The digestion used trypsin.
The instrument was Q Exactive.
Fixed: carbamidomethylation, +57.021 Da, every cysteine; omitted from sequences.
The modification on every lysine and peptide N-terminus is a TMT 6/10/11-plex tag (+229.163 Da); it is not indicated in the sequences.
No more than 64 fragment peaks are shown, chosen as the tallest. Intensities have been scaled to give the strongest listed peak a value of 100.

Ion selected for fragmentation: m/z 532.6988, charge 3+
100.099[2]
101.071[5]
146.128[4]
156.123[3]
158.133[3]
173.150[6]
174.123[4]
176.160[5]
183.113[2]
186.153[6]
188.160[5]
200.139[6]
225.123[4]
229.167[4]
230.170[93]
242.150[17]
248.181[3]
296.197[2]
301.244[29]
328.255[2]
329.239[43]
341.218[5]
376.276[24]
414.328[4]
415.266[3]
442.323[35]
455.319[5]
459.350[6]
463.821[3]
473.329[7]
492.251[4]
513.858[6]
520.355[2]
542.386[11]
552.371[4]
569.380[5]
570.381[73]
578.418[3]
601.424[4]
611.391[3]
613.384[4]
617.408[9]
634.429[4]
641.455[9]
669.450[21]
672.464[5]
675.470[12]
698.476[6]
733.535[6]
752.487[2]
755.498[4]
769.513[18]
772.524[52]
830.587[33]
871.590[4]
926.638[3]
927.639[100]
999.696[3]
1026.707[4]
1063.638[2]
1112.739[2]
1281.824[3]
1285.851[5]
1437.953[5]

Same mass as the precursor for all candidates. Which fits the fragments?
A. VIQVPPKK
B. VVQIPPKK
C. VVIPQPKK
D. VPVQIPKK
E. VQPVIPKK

(A)

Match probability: 0.99
Ion assignments: imm Q 101.07 | whole tag 230.17 | internal IQ 242.15 | a1 301.24 | b1 329.24 | internal IQV 341.22 | y1 376.28 | a2 414.33 | b2 442.32 | internal PK 455.32 | y5++ 513.86 | a3 542.39 | b3-H2O 552.37 | b3 570.38 | y7++ 634.43 | a4 641.46 | b4 669.45 | y2 733.54 | y3 830.59 | y4 927.64 | y5 1026.71